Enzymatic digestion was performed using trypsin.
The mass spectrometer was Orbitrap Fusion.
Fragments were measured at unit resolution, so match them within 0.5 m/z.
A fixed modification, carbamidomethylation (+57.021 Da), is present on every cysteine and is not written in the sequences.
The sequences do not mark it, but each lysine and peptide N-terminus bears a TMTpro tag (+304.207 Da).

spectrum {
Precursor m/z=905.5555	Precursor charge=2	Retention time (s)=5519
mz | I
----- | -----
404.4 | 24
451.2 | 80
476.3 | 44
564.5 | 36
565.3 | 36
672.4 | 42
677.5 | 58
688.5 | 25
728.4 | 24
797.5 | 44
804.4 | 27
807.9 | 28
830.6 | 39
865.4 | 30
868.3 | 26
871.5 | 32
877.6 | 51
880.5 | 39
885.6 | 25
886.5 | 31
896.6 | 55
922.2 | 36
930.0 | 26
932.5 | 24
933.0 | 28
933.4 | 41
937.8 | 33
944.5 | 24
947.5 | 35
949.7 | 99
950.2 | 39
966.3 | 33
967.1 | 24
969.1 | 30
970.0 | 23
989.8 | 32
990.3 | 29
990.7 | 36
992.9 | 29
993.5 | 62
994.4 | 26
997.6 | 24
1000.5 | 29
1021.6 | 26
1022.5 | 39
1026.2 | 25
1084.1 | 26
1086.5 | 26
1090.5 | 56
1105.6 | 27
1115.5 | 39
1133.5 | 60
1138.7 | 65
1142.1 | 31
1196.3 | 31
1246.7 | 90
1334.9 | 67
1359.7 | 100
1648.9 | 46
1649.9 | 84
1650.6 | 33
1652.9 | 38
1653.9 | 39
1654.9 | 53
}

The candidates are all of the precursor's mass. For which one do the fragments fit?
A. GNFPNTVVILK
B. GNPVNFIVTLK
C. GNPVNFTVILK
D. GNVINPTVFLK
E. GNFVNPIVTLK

Select C (GNPVNFTVILK). Matches (b and y ions) = 9 for A, 10 for B, 12 for C, 8 for D and 8 for E.

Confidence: high
What each peak is:
y1+: 451.2
b2+: 476.3
y2+: 564.5
b4+: 672.4
y3+: 677.5
y5+: 877.6
p-H2O++: 896.6
b6+: 933.4
a8+: 1105.6
b8+: 1133.5
y7+: 1138.7
b9+: 1246.7
y9+: 1334.9
b10+: 1359.7